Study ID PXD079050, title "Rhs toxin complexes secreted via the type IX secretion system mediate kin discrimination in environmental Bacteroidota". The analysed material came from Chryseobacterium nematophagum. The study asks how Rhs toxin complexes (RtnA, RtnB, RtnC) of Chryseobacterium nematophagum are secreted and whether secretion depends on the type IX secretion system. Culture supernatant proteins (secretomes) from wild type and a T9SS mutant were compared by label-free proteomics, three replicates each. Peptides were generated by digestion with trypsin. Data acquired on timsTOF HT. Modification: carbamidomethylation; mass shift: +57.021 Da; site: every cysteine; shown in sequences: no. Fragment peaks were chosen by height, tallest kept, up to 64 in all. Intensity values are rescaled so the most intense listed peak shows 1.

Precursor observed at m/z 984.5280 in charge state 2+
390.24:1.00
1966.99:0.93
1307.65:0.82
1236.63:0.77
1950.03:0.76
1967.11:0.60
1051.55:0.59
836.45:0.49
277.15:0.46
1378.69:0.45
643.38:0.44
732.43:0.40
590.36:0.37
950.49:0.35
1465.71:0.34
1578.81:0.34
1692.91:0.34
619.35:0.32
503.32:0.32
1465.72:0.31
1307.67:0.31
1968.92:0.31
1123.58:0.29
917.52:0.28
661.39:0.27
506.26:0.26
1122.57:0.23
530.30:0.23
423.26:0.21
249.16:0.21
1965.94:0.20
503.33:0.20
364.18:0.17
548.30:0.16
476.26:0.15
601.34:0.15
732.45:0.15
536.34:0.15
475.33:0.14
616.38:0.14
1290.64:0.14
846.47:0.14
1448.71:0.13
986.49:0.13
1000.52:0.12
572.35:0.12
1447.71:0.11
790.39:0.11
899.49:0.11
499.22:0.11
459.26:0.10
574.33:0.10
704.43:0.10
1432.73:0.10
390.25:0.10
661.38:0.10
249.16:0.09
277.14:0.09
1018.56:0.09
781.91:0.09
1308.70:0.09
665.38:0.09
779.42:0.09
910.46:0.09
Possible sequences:
1) YLIISAANATNGNELYIK	99%
Modified residues: none | Mass error: +2.6 ppm | Explained intensity: 56% | Measured neutral mass: 1967.041 Da
Annotation: 249.16 = a2 | 277.15 = b2 | 390.24 = b3 | 423.26 = y3 | 503.32 = b4 | 536.34 = y4 | 572.35 = b5-H2O | 590.36 = b5 | 643.38 = b6-H2O | 661.39 = b6 | 665.38 = y5 | 704.43 = a7 | 732.43 = b7 | 779.42 = y6 | 836.45 = y7 | 846.47 = b8 | 899.49 = b9-H2O | 917.52 = b9 | 950.49 = y8 | 1018.56 = b10 | 1051.55 = y9 | 1122.57 = y10 | 1236.63 = y11 | 1290.64 = y12-NH3 | 1307.65 = y12 | 1378.69 = y13 | 1432.73 = b14 | 1447.71 = y14-H2O | 1448.71 = y14-NH3 | 1465.72 = y14 | 1578.81 = y15